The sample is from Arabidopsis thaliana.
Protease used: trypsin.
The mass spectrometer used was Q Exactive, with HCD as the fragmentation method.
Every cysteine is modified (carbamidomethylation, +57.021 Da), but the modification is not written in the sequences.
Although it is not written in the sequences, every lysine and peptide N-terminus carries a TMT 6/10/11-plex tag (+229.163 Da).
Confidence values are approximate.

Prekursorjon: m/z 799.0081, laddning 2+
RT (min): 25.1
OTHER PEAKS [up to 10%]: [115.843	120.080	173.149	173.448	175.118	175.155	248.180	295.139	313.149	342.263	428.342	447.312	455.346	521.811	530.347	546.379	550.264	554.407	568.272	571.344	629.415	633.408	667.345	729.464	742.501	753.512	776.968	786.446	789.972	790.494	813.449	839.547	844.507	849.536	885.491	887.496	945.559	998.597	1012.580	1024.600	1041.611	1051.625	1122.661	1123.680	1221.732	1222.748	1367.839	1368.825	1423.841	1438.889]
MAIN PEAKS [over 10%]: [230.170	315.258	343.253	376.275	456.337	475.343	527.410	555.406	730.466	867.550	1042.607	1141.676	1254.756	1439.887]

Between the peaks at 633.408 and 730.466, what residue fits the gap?
That is a gap of 97.058, so it matches proline (P) (residue mass 97.053).

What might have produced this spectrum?
IIVPTNPSAVK, very strong, 99%

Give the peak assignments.
376.275: y(1) +K
475.343: y(2) +V
546.379: y(3) +A
633.408: y(4) +S
730.466: y(5) +P
844.507: y(6) +N
945.559: y(7) +T
1042.607: y(8) +P
521.811: y(8)^2+
1141.676: y(9) +V
571.344: y(9)^2+
1254.756: y(10) +I
343.253: b(1) +I
456.337: b(2) +I
555.406: b(3) +V
753.512: b(5) +PT
867.550: b(6) +N
1051.625: b(8) +PS
1122.661: b(9) +A
1221.732: b(10) +V
1024.600: y(8)-H2O
849.536: b(6)-H2O
315.258: a(1)
428.342: a(2)
527.410: a(3)
790.494: prec-NH3^2+
295.139: int. PTN-H2O
313.149: int. PTN
568.272: int. PTNPSA
230.170: whole tag

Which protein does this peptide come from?
Protein STRICTOSIDINE SYNTHASE-LIKE 12 (SSL12, P94111), residues 270 to 280; the same sequence is also encoded elsewhere (other genes: 2).

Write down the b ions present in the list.
b1, b2, b3, b5, b6, b8, b9 and b10.